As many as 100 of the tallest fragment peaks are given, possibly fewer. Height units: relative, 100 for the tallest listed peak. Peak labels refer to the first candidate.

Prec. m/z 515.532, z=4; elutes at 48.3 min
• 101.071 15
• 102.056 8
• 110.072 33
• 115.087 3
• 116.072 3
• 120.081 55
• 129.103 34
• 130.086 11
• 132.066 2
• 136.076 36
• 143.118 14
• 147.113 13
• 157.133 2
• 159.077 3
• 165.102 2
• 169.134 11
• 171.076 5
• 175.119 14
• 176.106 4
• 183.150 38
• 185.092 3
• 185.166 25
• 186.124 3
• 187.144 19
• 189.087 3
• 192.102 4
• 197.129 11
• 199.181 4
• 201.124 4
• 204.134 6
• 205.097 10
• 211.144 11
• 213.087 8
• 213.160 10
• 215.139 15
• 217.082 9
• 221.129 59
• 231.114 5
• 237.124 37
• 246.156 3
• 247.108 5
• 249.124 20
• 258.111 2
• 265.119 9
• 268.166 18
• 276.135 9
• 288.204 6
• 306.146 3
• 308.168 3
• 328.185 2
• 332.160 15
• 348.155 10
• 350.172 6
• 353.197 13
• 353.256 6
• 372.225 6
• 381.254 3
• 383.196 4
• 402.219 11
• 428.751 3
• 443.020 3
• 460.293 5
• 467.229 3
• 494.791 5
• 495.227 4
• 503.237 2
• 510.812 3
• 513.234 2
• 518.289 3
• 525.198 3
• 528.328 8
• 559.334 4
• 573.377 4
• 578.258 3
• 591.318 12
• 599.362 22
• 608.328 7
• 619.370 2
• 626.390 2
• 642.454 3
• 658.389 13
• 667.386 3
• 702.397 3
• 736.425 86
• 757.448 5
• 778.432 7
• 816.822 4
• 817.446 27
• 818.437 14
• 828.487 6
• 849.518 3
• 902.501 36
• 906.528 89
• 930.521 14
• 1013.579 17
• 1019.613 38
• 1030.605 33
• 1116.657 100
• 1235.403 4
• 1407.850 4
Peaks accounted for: y(1) 147.113, y(2) 204.134, y(4) 372.225, y(5) 528.328, y(6) 599.362, y(7) 736.425, y(8) 849.518, y(9) 906.528, y(10) 1019.613, y(11) 1116.657, b(2) 249.124, b(3) 350.172, b(4) 513.234, y(1)-H2O 129.103, y(1)-NH3 130.086, y(2)-H2O 186.124, b(2)-H2O 231.114, b(3)-H2O 332.160, b(4)-H2O 495.227, a(2) 221.129, int. PI-CO 183.150, int. DP-CO 185.092, int. TI-CO 187.144, int. TD-CO 189.087, int. TI-H2O 197.129, int. PI 211.144, int. DP 213.087, int. TI 215.139, int. TD 217.082, int. TY-CO 237.124, int. TY-H2O 247.108, int. TY 265.119, int. PIG 268.166, int. DPIG 383.196, imm(H) 110.072, imm(F) 120.081, imm(Y) 136.076
Assignment: TFTYTITDPIGIHARPAGK [99%]
Modified residues: none
Chemical formula: C94H147N25O27
Theoretical neutral mass: 2058.0898 Da
Cleavages seen: 13 of 18
Observed mass: 2058.099 Da
Residues whose order the peaks leave open: T1-F2, T5-D8, P16-A17
Likely co-fragmented peptide: VLDELTLAR/2 at m/z 515.30, with y(1) 175.119, b(2) 213.160, y(2) 246.156, b(3) 328.185, y(5) 573.377, y(7) 817.446, y(8) 930.521

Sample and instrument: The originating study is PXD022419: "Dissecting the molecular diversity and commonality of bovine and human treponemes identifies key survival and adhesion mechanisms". Sample details: material: cell pellet. The digesting enzyme was trypsin. Recorded on Q Exactive.